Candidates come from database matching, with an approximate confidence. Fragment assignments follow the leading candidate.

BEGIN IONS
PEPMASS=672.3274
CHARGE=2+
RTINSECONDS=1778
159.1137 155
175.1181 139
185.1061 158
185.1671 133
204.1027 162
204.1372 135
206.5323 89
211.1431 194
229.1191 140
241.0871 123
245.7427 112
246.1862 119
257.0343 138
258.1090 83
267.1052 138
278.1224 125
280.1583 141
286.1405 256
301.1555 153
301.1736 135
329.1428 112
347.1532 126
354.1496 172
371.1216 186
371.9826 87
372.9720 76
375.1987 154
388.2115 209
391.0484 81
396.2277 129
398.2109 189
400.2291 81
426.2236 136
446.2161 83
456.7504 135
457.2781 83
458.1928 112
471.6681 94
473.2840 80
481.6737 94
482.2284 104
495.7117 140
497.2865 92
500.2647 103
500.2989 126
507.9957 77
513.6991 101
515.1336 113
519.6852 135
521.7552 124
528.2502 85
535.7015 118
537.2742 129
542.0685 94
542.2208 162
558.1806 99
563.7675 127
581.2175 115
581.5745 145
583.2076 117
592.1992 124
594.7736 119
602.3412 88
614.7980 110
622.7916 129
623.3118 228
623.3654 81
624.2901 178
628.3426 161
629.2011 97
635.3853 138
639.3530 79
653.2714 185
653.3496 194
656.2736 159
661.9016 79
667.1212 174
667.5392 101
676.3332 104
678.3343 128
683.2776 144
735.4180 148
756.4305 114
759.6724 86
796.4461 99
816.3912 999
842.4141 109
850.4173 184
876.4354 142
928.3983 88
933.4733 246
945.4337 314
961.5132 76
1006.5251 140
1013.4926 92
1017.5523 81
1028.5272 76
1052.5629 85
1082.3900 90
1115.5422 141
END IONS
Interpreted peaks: 175.1181 y1, 375.1987 y3, 816.3912 y8, 945.4337 y9, 1115.5422 y11, 622.7916 y12^2, 229.1191 b2, 286.1405 b3, 928.3983 y9-NH3
Rank 1: VEGIEGSPAEEAR [90%]
Elemental formula: C55H90N16O23
Monoisotopic mass: 1342.6365 Da
Error: +2.8 ppm
Intensity explained: 17%
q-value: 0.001
Protein's organism: Rattus norvegicus
Precursor neutral mass: 1342.640 Da
Order not fixed by the main ion series: G6-E10, E11-A12

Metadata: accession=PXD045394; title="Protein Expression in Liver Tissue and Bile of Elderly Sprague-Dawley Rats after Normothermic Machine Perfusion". In terms of species, the sample is from Rattus norvegicus. Conditions of this sample: strain: Sprague-Dawley; material: liver tissue. Enzyme: trypsin. What were the spectra measured on? impact II.